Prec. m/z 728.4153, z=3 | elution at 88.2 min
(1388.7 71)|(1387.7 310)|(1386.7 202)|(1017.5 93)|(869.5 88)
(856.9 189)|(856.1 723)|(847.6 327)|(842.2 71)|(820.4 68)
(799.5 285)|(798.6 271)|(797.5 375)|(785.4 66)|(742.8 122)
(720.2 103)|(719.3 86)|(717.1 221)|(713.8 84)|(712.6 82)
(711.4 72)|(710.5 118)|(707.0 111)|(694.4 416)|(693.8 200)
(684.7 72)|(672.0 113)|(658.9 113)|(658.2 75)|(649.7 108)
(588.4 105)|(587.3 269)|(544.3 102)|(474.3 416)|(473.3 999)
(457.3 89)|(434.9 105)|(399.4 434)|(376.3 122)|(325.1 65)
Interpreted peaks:
  376.3 y1 +K[TMT6plex]
  473.3 y2 +P
  587.3 y3 +N
  797.5 y5 +PL
  399.4 y5++
  434.9 y6++ +A
  719.3 y11++
  672.0 y16+++
  325.1 b6++
  658.2 b12++
  1386.7 b13 +A
  693.8 b13++
  742.8 b14++ +P
  856.1 b16++ +LN
  710.5 y11-H2O++
  684.7 b13-H2O++
  474.3 y2 isotope
  588.4 y3 isotope
Putative peptide: VAPDEHPILLTEAPLNPK[TMT6plex] - 0.90
PTMs: a TMT 6/10/11-plex tag on K18; Elemental formula: C97[13C]4H164N23[15N]O29; Theoretical neutral mass: 2182.2201 Da; Explained intensity: 58%; Bond coverage: 9 of 17; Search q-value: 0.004; Protein's organism: Homo sapiens; Order taken from the database: V1-A2, P3-H6, I8-E12

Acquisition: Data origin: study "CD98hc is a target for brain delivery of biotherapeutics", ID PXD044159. The sample derives from Homo sapiens. Protein digestion was performed with trypsin. MS instrument: Orbitrap Fusion | fragmentation: CID. Expect fragment mass errors of up to 0.5 m/z.